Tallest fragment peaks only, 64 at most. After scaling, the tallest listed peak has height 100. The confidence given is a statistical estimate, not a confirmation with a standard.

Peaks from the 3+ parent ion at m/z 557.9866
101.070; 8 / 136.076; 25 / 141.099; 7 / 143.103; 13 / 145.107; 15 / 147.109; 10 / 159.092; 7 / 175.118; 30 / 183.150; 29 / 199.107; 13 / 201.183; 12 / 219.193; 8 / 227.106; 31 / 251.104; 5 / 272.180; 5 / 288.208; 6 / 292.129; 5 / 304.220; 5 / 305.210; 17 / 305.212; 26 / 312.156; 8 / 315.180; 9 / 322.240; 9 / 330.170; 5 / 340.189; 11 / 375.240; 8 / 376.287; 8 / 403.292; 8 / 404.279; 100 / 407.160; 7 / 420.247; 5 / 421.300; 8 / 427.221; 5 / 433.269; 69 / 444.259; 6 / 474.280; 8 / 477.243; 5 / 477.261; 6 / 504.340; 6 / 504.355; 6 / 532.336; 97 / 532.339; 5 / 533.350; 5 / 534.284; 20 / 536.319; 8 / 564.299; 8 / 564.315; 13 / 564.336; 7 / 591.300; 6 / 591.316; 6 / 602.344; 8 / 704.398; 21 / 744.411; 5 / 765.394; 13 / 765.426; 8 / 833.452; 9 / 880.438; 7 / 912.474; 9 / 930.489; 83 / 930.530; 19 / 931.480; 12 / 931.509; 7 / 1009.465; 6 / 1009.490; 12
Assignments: 101.07 imm(Q) | 175.12 y1 | 305.21 tag ion | 340.19 IPE internal | 375.24 y3 | 376.29 a1 | 404.28 b1 | 427.22 PELS internal | 504.34 a2 | 532.34 b2 | 591.32 y5 | 704.40 y6 | 833.45 y7 | 912.47 y8-H2O | 930.49 y8
Possible peptides:
1. (+304.21)-VQPIPELSELSR	99%
Modified residues: an iTRAQ 8-plex tag on the N-terminus
Elemental formula: C67[13C]7H126N19[15N]O23
Theoretical neutral mass: 1670.9510 Da
Mass error: -7.8 ppm
Matched intensity: 35%
Backbone bonds with an ion: 8 of 11
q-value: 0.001
Protein: Myosin XVIIIA (MYO18A, A0ABI8AKE7)
Position in protein: 307-318
Neutral mass: 1670.938 Da
Stretches of unproven order: P3-I4, S8-E9, L10-S11

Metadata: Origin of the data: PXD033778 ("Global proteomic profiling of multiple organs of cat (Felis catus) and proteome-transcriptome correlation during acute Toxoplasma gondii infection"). Taxon: Felis catus. Recorded for this sample: time: 7 days post-infection. Cleaved with trypsin. Instrument | TripleTOF 5600.